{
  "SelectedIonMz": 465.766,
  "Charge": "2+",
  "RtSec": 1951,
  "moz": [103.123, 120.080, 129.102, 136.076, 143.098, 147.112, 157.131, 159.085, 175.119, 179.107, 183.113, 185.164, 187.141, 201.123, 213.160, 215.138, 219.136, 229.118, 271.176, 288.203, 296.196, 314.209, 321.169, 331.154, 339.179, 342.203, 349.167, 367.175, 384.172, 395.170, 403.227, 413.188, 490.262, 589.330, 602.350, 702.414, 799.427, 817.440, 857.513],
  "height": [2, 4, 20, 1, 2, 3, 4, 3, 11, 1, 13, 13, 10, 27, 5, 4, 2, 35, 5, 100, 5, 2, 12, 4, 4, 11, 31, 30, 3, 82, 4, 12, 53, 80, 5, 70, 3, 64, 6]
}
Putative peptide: LDIVSDIR (very strong)
Formula: C40H71N11O14; Calculated mass: 929.5182 Da; Precursor neutral mass: 929.517 Da
Fragment annotation: 288.20 is y2; 589.33 is y5; 702.41 is y6; 817.44 is y7; 490.26 is y4; 229.12 is b2; 201.12 is a2; 185.16 is int. IV-CO; 175.12 is y1; 342.20 is b3; 271.18 is y2-NH3; 213.16 is int. IV; 403.23 is y3; 799.43 is y7-H2O; 314.21 is a3

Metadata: Proteolysis: trypsin.